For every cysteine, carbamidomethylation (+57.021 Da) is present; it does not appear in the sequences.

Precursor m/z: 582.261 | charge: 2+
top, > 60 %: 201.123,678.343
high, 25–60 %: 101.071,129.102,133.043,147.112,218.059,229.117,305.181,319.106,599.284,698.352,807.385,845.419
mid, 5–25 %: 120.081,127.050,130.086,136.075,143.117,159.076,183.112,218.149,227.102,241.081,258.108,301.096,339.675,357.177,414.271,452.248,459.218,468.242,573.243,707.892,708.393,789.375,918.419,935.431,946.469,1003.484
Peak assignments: 120.081 is imm(F) | 129.102 is y(1)-H2O | 130.086 is y(1)-NH3 | 133.043 is a(1) | 136.075 is imm(Y) | 147.112 is y(1) | 159.076 is internal GT | 201.123 is y(2)-NH3 | 218.059 is b(2) | 218.149 is y(2) | 301.096 is b(3)-H2O | 305.181 is y(3) | 319.106 is b(3) | 468.242 is y(4) | 599.284 is y(5) | 698.352 is y(6) | 845.419 is y(7) | 946.469 is y(8) | 1003.484 is y(9)
Rank 1: CGTFVMYSAK (99%)
Bond coverage: 9 of 9; Organism: Homo sapiens; Residues the ladder does not order: none

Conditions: organism=Homo sapiens. Conditions of this sample: material: colorectal tissue, microdissected cells (FFPE); clinical group: normal mucosa. Fragmentation mode: HCD.